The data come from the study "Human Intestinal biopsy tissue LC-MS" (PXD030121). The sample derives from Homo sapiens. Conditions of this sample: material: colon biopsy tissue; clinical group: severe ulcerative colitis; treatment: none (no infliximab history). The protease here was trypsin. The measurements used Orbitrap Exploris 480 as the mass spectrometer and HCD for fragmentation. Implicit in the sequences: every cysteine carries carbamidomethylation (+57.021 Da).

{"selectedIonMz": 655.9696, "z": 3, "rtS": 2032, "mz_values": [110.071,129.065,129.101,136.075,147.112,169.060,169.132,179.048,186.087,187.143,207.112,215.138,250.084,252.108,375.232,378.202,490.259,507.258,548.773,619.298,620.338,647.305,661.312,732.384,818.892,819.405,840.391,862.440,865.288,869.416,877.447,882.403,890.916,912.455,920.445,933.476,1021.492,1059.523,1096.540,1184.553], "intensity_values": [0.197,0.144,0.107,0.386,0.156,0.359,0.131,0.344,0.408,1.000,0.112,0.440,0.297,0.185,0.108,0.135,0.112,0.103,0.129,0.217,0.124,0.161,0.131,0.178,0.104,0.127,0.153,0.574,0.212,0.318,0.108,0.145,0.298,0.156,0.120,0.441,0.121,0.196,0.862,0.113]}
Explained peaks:
y1 +K 147.112
y3 +GK(carb) 375.232
y4 +D 490.259
y5 +E 619.298
y6 +L 732.384
y8 +GM 920.445
y9 +T 1021.492
y10 +Y 1184.553
y11^2+ +H 661.312
y14^2+ +CVV 840.391
y15^2+ +T 890.916
b2 +GQ 186.087
y1-18 129.101
y15-17^2+ 882.403
b2-17 169.060
H immonium 110.071
Y immonium 136.075
Peptide call: GQTCVVHYTGMLEDGK(carb)K
Match confidence: fairly high
PTMs: carbamylation on K16
Chemical formula: C82H132N24O28S2
Precursor mass error: -10.9 ppm
Bond coverage: 11 of 16
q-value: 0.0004
Protein's organism: Homo sapiens
Neutral mass: 1964.887 Da